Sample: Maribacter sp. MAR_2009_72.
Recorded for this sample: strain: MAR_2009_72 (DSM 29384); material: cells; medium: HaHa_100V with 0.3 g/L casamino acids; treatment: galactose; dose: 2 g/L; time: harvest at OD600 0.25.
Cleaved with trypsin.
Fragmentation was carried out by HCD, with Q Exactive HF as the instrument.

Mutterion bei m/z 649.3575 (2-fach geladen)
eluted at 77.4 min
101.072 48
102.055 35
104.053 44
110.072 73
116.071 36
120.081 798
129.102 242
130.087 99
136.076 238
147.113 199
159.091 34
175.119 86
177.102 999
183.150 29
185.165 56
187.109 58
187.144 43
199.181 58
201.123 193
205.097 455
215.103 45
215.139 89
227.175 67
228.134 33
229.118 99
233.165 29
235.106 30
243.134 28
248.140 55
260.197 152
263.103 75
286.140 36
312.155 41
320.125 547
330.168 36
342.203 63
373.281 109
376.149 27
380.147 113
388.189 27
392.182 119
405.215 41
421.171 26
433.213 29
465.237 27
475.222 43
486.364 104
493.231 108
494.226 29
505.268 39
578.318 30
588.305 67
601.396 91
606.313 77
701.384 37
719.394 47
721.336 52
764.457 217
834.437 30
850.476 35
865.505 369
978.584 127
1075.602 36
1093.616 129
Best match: GFDLTYDLLLK (high, 98%)
Modifications: none; Calculated mass: 1296.6966 Da; Cleavages seen: 9 of 10; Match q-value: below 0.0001; Order not shown by the fragments: G1-F2
Annotated peaks: 120.081 (imm. F) | 129.102 (y1-H2O) | 130.087 (y1-NH3) | 136.076 (imm. Y) | 147.113 (y1) | 177.102 (a2) | 187.144 (LT-CO internal) | 199.181 (LL-CO internal) | 201.123 (DL-CO internal) | 205.097 (b2) | 215.139 (LT internal) | 227.175 (LL internal) | 229.118 (DL internal) | 235.106 (FD-CO internal) | 260.197 (y2) | 263.103 (FD internal) | 312.155 (DLT-H2O internal) | 320.125 (b3) | 330.168 (DLT internal) | 342.203 (DLL internal) | 373.281 (y3) | 380.147 (TYD internal) | 392.182 (YDL internal) | 405.215 (a4) | 433.213 (b4) | 486.364 (y4) | 493.231 (DLTY internal) | 505.268 (YDLL internal) | 601.396 (y5) | 764.457 (y6) | 865.505 (y7) | 978.584 (y8) | 1075.602 (y9-H2O) | 1093.616 (y9)